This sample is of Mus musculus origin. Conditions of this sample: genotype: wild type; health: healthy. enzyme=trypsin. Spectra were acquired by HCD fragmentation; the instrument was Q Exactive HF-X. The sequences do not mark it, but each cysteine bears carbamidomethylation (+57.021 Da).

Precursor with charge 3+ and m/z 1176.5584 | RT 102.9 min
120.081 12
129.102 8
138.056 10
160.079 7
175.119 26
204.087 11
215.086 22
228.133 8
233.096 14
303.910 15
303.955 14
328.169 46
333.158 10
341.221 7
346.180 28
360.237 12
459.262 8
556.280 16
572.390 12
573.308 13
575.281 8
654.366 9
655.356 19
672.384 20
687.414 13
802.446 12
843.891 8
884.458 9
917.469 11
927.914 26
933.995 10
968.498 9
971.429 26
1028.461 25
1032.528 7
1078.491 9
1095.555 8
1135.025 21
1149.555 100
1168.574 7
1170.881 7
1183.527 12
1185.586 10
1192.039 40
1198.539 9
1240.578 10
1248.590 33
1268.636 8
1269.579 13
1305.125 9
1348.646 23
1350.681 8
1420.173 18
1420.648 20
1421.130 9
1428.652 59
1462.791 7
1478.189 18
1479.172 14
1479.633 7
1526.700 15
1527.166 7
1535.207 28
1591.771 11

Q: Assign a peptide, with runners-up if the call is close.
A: MTLLNVCSLINNVNSPAEEAGDMHDDDLVGKR
Confidence: 99%

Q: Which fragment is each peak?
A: y13 at 1428.652; b3-H2O at 328.169; y22^2+ at 1192.039; y23^2+ at 1248.590; b3 at 346.180; b28^2+ at 1535.207; y1 at 175.119; y17^2+ at 927.914; y18^2+ at 971.429; y19^2+ at 1028.461; y25^2+ at 1348.646; b2-H2O at 215.086; y21^2+ at 1135.025; b6 at 672.384; b6-NH3 at 655.356; y27^2+ at 1478.189; b5-NH3 at 556.280; b28-NH3^2+ at 1526.700; b2 at 233.096; b5 at 573.308; y6 at 687.414; y3 at 360.237; y5 at 572.390; y22-NH3^2+ at 1183.527; y7 at 802.446; y29^2+ at 1591.771; y8 at 917.469; y10 at 1185.586; b26^2+ at 1421.130; y24^2+ at 1305.125; b6-H2O at 654.366; b4 at 459.262; internal LN at 228.133; b9 at 1032.528; parent-NH3^3+ at 1170.881; internal LLN at 341.221

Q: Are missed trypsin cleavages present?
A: 1; cleavage was missed after K31.